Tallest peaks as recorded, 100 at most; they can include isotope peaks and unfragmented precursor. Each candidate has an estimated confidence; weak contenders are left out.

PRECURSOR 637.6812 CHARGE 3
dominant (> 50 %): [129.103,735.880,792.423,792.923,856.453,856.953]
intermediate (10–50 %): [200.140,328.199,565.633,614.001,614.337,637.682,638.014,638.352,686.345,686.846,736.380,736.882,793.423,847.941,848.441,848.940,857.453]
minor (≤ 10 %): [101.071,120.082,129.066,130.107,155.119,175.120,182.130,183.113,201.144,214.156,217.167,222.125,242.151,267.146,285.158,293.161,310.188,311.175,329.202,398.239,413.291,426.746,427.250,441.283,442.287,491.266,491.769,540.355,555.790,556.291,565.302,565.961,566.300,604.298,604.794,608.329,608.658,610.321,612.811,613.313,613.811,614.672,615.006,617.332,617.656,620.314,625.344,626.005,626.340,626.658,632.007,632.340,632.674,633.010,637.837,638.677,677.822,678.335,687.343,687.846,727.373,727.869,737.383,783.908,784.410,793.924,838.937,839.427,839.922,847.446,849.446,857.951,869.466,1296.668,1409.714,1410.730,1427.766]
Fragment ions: 175.12 y1 +R | 625.34 y5 | 426.75 y7^2 +AR | 491.27 y8^2 +E | 555.79 y9^2 +E | 612.81 y10^2 +N | 686.35 y11^2 +F | 735.88 y12^2 +V | 792.42 y13^2 +I | 856.45 y14^2 +Q | 614.00 y15^3 +K | 200.14 b2 +AK | 328.20 b3 +Q | 441.28 b4 +I | 540.36 b5 +V | 604.30 y10-NH3^2 | 727.37 y12-NH3^2 | 783.91 y13-NH3^2 | 847.45 y14-H2O^2 | 847.94 y14-NH3^2 | 182.13 b2-H2O | 183.11 b2-NH3 | 310.19 b3-H2O | 311.18 b3-NH3 | 413.29 a4 | 632.01 parent-NH3^3 | 637.68 parent^3 | 214.16 internal QI-CO | 242.15 internal QI | 101.07 imm. Q | 120.08 imm. F | 201.14 b2 M+1 | 329.20 b3 M+1 | 427.25 y7^2 M+1 | 442.29 b4 M+1 | 491.77 y8^2 M+1 | 556.29 y9^2 M+1 | 604.79 y10-NH3^2 M+1 | 613.31 y10^2 M+1 | 613.81 y10^2 M+2 | 614.34 y15^3 M+1 | 614.67 y15^3 M+2 | 615.01 y15^3 M+3 | 632.34 parent-NH3^3 M+1 | 632.67 parent-NH3^3 M+2 | 633.01 parent-NH3^3 M+3 | 638.01 parent^3 M+1 | 638.35 parent^3 M+2 | 686.85 y11^2 M+1 | 687.34 y11^2 M+2 | 687.85 y11^2 M+3 | 727.87 y12-NH3^2 M+1 | 736.38 y12^2 M+1 | 736.88 y12^2 M+2 | 737.38 y12^2 M+3 | 784.41 y13-NH3^2 M+1 | 792.92 y13^2 M+1 | 793.42 y13^2 M+2 | 793.92 y13^2 M+3 | 848.44 y14-NH3^2 M+1 | 848.94 y14-NH3^2 M+2 | 849.45 y14-NH3^2 M+3 | 856.95 y14^2 M+1 | 857.45 y14^2 M+2 | 857.95 y14^2 M+3
Assignment: AKQIVFNEEARHALER
ID confidence: secure
Runners-up: none
PTMs: none
Matched intensity: 85%
Backbone bonds with an ion: 11 of 15
Observed mass: 1910.022 Da
Stretches of unproven order: A10-R11, H12-E15

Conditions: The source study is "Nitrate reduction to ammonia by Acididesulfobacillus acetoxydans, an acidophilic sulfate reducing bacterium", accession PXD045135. Taxonomy: Acididesulfobacillus acetoxydans. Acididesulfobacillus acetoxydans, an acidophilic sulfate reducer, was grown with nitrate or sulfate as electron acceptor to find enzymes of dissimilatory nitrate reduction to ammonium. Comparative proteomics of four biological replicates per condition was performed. The sample: strain: DSM 29876; material: cells; medium: anoxic basal medium with glycerol and yeast extract; time: mid-exponential phase; treatment: sulfate as electron acceptor (20 mM sulfate). enzyme=trypsin. Spectra were recorded on Orbitrap Exploris 480 using HCD fragmentation.